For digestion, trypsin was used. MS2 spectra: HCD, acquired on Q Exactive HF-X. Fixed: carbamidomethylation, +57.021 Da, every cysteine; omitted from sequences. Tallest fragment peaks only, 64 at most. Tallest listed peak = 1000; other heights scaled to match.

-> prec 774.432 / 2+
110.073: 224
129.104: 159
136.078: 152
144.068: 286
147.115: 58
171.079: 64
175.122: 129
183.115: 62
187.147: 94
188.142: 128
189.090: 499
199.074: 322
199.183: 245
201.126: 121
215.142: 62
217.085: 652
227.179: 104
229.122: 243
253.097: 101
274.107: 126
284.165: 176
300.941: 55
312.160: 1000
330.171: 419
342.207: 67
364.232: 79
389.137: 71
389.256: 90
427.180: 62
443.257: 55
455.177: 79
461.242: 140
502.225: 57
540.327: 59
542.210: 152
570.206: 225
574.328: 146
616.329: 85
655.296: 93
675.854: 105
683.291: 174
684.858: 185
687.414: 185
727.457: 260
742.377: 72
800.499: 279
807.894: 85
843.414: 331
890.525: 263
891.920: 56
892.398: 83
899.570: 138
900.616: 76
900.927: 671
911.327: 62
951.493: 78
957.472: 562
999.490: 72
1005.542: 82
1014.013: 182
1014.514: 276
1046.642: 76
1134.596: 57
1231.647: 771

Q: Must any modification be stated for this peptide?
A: No, nothing to report.

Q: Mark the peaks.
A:
147.115,y1
461.242,y4
574.328,y5
687.414,y6
800.499,y7
899.570,y8
1046.642,y9
229.122,b2
330.171,b3
502.225,b5
129.104,y1-H2O
312.160,b3-H2O
201.126,a2
274.107,internal DTG
389.137,internal DTGD

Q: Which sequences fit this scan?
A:
1. IDTGDFVIIINAEK, 99%

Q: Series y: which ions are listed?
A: y1, y4, y5, y6, y7, y8 and y9.

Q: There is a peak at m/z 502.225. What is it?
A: m/z 502.225 represents b5, namely the first 5 residues (IDTGD), charge 1+.

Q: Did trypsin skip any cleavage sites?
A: Count: 0.

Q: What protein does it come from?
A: Large ribosomal subunit protein uL13 (rplM, A0A1D2KUI6, Brochothrix thermosphacta), residues 49 to 62.